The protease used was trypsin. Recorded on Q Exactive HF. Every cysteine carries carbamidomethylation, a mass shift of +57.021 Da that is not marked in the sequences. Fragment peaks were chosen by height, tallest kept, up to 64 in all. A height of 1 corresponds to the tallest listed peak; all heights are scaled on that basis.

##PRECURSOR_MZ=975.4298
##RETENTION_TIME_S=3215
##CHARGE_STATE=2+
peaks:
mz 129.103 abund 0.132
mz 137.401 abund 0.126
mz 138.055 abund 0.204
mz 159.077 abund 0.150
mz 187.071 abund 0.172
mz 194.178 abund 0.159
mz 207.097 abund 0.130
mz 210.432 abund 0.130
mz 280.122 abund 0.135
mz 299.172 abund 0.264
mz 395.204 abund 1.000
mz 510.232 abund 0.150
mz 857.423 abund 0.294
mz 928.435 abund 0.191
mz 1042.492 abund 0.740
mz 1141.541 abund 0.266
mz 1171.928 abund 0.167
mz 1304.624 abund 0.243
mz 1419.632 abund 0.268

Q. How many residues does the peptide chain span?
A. A total of 17 residues.

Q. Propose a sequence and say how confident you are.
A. GEENTDYVNASFIDGYR [0.99]

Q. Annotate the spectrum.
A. 395.204: y_3, 1042.492: y_9, 857.423: y_7, 1419.632: y_12, 1304.624: y_11, 928.435: y_8, 187.071: b_2, 510.232: y_4, 159.077: a_2

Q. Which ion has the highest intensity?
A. The ion observed at m/z 395.204 is y_3. It represents the last 3 residues (GYR), charge 1+.

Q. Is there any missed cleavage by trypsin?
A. No site was missed.

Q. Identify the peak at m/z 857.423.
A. The ion y_7 gives the peak at m/z 857.423; it corresponds to the last 7 residues (SFIDGYR), charge 1+.